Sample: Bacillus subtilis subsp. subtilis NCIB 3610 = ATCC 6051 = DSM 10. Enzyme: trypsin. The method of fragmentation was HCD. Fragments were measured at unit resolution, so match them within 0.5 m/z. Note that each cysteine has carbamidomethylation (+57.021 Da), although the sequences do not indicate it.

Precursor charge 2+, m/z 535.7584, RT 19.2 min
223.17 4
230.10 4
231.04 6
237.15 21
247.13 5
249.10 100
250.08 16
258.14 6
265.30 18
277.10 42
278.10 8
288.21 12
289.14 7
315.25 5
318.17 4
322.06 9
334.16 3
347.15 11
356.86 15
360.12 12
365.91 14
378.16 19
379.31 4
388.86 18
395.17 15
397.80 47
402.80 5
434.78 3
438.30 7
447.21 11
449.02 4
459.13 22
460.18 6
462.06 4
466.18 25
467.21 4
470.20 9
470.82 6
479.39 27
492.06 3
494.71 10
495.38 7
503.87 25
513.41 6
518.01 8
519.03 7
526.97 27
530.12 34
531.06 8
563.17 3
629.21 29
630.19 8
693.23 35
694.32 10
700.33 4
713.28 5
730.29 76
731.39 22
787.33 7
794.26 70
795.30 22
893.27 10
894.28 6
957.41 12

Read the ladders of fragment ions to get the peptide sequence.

Given a precursor m/z of 535.7584 and a charge of 2+, the neutral mass equals 1069.502 Da.

The y ions, taken from the C-terminus, build up from water plus a proton (19.018):
y2 322.06: +303.04 = tentatively F + R, or M(+15.99) + R, order unknown
y3 459.13: +137.07 = H
y4 530.12: +70.99 = A
y5 693.23: +163.11 = Y
y6 794.26: +101.03 = T
y7 957.41: +163.15 = Y
Last y ion to whole peptide (MH+): 113.10 = L/I

Here is the b series, read from the N-terminus and starting from a proton (1.007):
b2 277.10: +276.09 = tentatively E + F, or E + M(+15.99), or L/I + Y, order unknown
b3 378.16: +101.06 = T

So far the sequence reads LYTYAH<303.04>, with masses in place of the unread parts. Any L could be I.

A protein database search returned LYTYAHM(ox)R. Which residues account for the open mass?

The gap of 303.04 is M(ox)R, calculated 303.137.
Peptide mass: 1069.502 Da (calculated).

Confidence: 99%
Fragment assignments: 322.06 y2, 459.13 y3, 530.12 y4, 693.23 y5, 347.15 y5²⁺, 794.26 y6, 397.80 y6²⁺, 957.41 y7, 479.39 y7²⁺, 277.10 b2, 378.16 b3, 360.12 b3-H2O, 249.10 a2, 526.97 precursor-H2O²⁺, 379.31 b3 13C, 460.18 y3 13C, 531.06 y4 13C, 694.32 y5 13C, 795.30 y6 13C